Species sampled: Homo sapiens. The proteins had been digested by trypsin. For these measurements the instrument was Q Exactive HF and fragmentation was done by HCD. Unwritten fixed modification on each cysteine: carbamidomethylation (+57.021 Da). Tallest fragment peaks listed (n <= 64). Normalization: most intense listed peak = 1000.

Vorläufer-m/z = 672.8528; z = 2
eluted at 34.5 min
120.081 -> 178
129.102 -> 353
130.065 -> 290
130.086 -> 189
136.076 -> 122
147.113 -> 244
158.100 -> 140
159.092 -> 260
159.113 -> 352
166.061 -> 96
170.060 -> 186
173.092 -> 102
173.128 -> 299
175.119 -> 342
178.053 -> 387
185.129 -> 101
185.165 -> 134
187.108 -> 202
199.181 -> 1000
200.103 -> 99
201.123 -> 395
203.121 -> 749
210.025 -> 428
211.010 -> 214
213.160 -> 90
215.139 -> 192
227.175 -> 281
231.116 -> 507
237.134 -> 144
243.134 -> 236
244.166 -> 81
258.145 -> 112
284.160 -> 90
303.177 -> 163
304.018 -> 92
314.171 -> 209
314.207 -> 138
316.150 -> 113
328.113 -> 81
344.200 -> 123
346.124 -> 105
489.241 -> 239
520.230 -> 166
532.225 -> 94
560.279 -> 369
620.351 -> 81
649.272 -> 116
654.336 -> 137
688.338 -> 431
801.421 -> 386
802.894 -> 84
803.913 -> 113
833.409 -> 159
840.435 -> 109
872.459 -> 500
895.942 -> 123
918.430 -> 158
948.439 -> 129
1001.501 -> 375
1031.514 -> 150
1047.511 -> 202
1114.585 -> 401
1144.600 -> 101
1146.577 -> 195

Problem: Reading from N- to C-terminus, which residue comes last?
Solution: Arginine (R).

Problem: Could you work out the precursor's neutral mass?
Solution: That works out to 1343.691 Da: (m/z − 1.00728) × 2.

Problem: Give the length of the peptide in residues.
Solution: A total of 12 residues.

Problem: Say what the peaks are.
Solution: {"y1": 175.119, "y2": 303.177, "y4": 489.241, "y5": 560.279, "y6": 688.338, "y7": 801.421, "y8": 872.459, "y9": 1001.501, "y10": 1114.585, "b2": 231.116, "b3": 344.200, "a2": 203.121, "internal LEA": 314.171}

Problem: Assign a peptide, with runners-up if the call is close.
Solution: MVLEALQAGEQR [almost certain, 99%]

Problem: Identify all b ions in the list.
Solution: b2 and b3.

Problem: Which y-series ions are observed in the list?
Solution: y1, y2, y4, y5, y6, y7, y8, y9 and y10.

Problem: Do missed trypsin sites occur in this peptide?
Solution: Count: 0.

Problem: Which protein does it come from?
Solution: Histone H1.8 (H1-8, Q8IZA3), residues 58 to 69.